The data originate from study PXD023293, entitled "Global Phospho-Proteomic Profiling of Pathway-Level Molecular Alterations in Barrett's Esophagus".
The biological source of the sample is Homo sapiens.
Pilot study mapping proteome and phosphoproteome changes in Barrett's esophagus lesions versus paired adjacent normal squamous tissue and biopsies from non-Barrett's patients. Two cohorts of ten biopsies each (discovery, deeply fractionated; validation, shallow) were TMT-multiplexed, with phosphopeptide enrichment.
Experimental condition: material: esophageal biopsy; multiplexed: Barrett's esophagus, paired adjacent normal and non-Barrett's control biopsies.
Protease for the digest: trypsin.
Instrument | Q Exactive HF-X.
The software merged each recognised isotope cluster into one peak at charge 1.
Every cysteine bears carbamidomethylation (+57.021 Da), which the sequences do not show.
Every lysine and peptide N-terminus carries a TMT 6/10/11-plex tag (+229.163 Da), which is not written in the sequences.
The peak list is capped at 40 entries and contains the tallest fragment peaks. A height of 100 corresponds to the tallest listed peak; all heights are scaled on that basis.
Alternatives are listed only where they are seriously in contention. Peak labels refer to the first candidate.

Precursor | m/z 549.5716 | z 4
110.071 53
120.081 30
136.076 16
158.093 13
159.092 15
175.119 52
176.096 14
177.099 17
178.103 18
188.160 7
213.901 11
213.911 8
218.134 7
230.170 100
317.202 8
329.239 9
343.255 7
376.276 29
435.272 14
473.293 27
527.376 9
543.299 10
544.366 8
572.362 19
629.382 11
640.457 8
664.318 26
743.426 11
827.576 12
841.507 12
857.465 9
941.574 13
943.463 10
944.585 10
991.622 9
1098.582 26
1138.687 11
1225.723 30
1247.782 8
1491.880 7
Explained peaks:
- 120.081: immonium F
- 230.170: cleaved tag
- 329.239: b1
- 376.276: y1
- 473.293: b3
- 544.366: a4
- 572.362: b4
- 629.382: b5
- 743.426: b6
- 857.465: b7
- 991.622: y4
- 1138.687: y5
- 1225.723: y6
Possible identities:
#1 VSGVGNNISFEEKK (99%)
PTMs: only the fixed ones
Theoretical neutral mass: 2194.2566 Da
Mass error: +0.3 ppm
Bond coverage: 10 of 13
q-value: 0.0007
Neutral mass: 2194.257 Da